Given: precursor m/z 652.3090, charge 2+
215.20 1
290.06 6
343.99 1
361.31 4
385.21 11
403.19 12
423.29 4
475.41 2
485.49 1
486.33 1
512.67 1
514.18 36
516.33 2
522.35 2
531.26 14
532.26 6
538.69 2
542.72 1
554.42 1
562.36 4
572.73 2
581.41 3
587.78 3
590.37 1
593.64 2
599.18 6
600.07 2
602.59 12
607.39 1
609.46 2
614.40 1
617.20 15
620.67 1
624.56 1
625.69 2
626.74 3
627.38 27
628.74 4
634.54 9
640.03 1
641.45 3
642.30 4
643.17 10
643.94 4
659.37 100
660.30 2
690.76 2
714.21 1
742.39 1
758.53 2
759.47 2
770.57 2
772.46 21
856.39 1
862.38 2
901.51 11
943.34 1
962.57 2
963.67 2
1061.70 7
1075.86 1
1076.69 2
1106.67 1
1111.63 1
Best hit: ELC[Carbamidomethyl]ELPSNWR
Confidence in the match: firm, 99%
Close rivals: none in contention
Chemical formula: C56H86N16O18S
Monoisotopic mass: 1302.6027 Da
Matched intensity: 67%
Cleavages seen: 7 of 9
Protein: Carbamoyl phosphate synthase pyrimidine-specific small chain (pyrAA, P25993)
Location: 82-91
Measured neutral mass: 1302.603 Da
Order not fixed by the main ion series: S7-N8, W9-R10
Fragment matches: 361.31 [y2]; 385.21 [b3-H2O]; 403.19 [b3]; 514.18 [b4-H2O]; 531.26 [y8^2]; 532.26 [b4]; 562.36 [y4]; 587.78 [y9^2]; 627.38 [b5-H2O]; 641.45 [y5-H2O]; 642.30 [y5-NH3]; 643.17 [p-H2O^2]; 659.37 [y5]; 660.30 [y5 iso1]; 772.46 [y6]; 901.51 [y7]

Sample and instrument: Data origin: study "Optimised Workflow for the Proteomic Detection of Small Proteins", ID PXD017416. Source organism: Bacillus subtilis subsp. subtilis str. 168. The protease used was trypsin. Fragmentation: CID. Expect fragment mass errors of up to 0.5 m/z.